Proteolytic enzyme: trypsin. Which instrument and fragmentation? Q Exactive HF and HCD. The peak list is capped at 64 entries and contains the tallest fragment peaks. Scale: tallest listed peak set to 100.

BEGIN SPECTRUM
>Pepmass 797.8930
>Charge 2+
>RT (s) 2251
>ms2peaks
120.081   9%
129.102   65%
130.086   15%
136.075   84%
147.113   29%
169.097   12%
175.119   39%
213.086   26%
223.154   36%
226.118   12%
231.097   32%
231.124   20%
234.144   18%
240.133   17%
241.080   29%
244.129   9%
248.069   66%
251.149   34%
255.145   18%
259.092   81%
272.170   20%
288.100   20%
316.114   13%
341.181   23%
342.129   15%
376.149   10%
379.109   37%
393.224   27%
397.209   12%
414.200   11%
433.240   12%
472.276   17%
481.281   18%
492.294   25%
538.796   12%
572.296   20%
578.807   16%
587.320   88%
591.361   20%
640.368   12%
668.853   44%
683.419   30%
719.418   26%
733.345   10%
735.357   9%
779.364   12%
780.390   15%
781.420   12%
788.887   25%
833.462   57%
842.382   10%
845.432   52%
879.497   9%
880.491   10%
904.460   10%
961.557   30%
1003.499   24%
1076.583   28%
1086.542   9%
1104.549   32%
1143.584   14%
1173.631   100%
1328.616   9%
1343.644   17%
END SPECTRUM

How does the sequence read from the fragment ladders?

Charge 2+ and m/z 797.8930 put the neutral mass of the precursor at 1593.771 Da.

y series | from C-terminus | start H2O + H+ (19.018):
y1 175.119: +156.101 = R
y3 393.224: +218.105 = a gap that fits A + F (order open)
y4 492.294: +99.070 = V
y5 591.361: +99.067 = V
y6 719.418: +128.057 = Q
y7 833.462: +114.044 = N
y8 961.557: +128.095 = K
y9 1076.583: +115.026 = D
y10 1173.631: +97.048 = P
What remains between the final y ion and the whole peptide (MH+)? 421.15 = residues left unassigned

So far the sequence reads [gap 421.15]PDKNQVV[gap 218.105]R, with masses in place of the unread parts.

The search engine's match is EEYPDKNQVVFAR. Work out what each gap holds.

EEY accounts for the 421.15 gap (calc. 421.149).
FA accounts for the 218.105 gap (calc. 218.106).
Total: 1593.779 Da calculated, 1593.771 Da from the precursor.

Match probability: 0.99
Fragment matches:
m/z 120.081: imm F
m/z 136.075: imm Y
m/z 175.119: y1
m/z 213.086: internal-PD
m/z 231.097: a2
m/z 241.080: b2-H2O
m/z 244.129: internal-DK
m/z 259.092: b2
m/z 341.181: internal-PDK
m/z 376.149: internal-YPD
m/z 393.224: y3
m/z 481.281: y8(2+)
m/z 492.294: y4
m/z 538.796: y9(2+)
m/z 578.807: y10-NH3(2+)
m/z 587.320: y10(2+)
m/z 591.361: y5
m/z 668.853: y11(2+)
m/z 719.418: y6
m/z 788.887: parent-H2O(2+)
m/z 833.462: y7
m/z 961.557: y8
m/z 1076.583: y9
m/z 1173.631: y10